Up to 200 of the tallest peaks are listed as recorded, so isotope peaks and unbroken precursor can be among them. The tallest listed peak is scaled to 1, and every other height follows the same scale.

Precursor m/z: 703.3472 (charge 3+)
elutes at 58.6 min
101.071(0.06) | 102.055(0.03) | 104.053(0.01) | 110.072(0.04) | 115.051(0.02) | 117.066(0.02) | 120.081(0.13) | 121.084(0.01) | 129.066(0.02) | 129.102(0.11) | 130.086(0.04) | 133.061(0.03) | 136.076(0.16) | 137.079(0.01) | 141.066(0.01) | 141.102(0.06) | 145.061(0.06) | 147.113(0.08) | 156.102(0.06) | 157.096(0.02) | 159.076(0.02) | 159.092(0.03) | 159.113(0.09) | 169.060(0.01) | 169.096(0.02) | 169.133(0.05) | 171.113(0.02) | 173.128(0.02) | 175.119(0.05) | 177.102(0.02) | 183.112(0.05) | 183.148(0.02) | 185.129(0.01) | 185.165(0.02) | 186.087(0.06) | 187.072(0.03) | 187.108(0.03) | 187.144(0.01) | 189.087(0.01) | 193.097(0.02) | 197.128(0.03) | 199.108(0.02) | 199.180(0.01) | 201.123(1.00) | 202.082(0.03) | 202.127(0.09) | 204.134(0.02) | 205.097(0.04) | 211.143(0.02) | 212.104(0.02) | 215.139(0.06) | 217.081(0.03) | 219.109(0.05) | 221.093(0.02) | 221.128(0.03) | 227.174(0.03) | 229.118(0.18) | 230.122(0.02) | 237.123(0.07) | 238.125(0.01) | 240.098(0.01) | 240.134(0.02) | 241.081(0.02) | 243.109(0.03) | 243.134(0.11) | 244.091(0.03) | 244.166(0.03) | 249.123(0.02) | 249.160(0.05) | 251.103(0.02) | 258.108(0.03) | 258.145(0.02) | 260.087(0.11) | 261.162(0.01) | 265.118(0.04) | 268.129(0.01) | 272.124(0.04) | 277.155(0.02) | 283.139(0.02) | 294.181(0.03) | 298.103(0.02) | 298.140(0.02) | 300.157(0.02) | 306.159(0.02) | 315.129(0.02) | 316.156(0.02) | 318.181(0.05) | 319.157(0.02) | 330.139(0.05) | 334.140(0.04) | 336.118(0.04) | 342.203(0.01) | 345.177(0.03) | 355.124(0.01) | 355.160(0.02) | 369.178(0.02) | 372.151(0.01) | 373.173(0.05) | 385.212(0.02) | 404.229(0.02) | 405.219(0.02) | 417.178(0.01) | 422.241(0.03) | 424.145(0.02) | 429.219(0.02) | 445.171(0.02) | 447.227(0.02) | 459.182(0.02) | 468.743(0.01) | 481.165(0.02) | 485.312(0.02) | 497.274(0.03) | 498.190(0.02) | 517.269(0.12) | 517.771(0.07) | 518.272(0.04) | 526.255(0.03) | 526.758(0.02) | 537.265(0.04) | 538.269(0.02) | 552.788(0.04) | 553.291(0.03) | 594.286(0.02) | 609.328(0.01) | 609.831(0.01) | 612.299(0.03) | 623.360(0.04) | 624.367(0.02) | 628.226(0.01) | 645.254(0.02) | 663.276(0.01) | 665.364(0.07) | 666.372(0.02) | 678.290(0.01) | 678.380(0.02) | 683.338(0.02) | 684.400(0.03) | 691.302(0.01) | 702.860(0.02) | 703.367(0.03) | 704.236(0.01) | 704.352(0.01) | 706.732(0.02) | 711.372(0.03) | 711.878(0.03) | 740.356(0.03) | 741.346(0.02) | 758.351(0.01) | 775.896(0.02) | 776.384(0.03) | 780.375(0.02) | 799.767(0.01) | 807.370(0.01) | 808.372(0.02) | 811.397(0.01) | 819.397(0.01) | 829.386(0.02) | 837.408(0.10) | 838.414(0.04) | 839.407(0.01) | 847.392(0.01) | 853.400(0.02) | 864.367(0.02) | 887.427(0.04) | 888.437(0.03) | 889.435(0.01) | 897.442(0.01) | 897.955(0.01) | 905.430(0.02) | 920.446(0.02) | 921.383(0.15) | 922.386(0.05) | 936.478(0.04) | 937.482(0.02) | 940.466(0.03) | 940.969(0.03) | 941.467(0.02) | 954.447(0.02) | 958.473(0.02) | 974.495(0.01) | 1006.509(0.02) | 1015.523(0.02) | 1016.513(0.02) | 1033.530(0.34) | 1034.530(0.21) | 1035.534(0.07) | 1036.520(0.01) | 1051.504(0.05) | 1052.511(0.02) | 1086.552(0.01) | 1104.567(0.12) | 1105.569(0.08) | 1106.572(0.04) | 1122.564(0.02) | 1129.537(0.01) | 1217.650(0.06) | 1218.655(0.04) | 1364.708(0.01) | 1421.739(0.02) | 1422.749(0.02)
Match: DISGGQEGFLAPVGDKDQFK
Confidence: 0.99
Mods: none
Chemical formula: C93H142N24O32
Calculated monoisotopic mass: 2107.0222 Da
Error: -1.2 ppm
Matched intensity: 62%
From protein: Without children, isoform B (woc, A8JRE3)
Organism: Drosophila melanogaster
Residues the ladder does not order: D1-I2, S3-G4, G5-Q6, G14-D15
Fragment annotation: 101.07 is Q immonium, 102.06 is E immonium, 115.05 is internal GG, 117.07 is internal SG-28, 120.08 is F immonium, 121.08 is F immonium isotope, 129.10 is y1-18, 130.09 is y1-17, 141.10 is internal AP-28, 145.06 is internal SG, 147.11 is y1, 157.10 is internal VG, 159.08 is internal EG-28, 169.06 is internal EG-18, 169.10 is internal AP, 169.13 is internal PV-28, 177.10 is internal GF-28, 185.13 is internal LA, 186.09 is internal GQ, 187.07 is internal EG, 197.13 is internal PV, 201.12 is a2, 202.08 is internal SGG, 202.13 is a2 isotope, 205.10 is internal GF, 229.12 is b2, 230.12 is b2 isotope, 240.10 is internal QE-18, 240.13 is internal ISG-18, 243.11 is internal GGQ, 244.09 is internal DQ, 258.11 is internal QE, 258.15 is internal ISG, 261.16 is internal FL, 272.12 is internal VGD, 277.16 is y2-17, 294.18 is y2, 298.14 is b3-18, 315.13 is internal GQE, 318.18 is internal GFL, 330.14 is internal SGGQ, 334.14 is internal EGF, 345.18 is a4, 355.16 is b4-18, 369.18 is internal PVGD, 372.15 is internal GGQE, 373.17 is b4, 404.23 is y3-18, 422.24 is y3, 468.74 is y8(2+), 497.27 is internal PVGDK, 517.27 is y9(2+), 517.77 is y9(2+) isotope, 518.27 is y9(2+) 2nd isotope, 537.27 is y4, 538.27 is y4 isotope, 552.79 is y10(2+), 553.29 is y10(2+) isotope, 609.33 is y11(2+), 609.83 is y11(2+) isotope, 612.30 is internal PVGDKD, 665.36 is y5, 666.37 is y5 isotope, 711.37 is y13(2+), 711.88 is y13(2+) isotope, 775.90 is y14(2+), 819.40 is y7-18, 837.41 is y7, 838.41 is y7 isotope, 936.48 is y8, 937.48 is y8 isotope, 940.47 is y18(2+), 940.97 is y18(2+) isotope, 941.47 is y18(2+) 2nd isotope, 1015.52 is y9-18, 1016.51 is y9-17, 1033.53 is y9, 1034.53 is y9 isotope, 1035.53 is y9 2nd isotope, 1086.55 is y10-18, 1104.57 is y10, 1105.57 is y10 isotope, 1106.57 is y10 2nd isotope, 1217.65 is y11, 1218.66 is y11 isotope, 1364.71 is y12, 1421.74 is y13, 1422.75 is y13 isotope

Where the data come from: Taxon: Drosophila melanogaster. The protein sample was treated with trypsin for digestion. The fragmentation method was HCD, and the measurements were made on Q Exactive.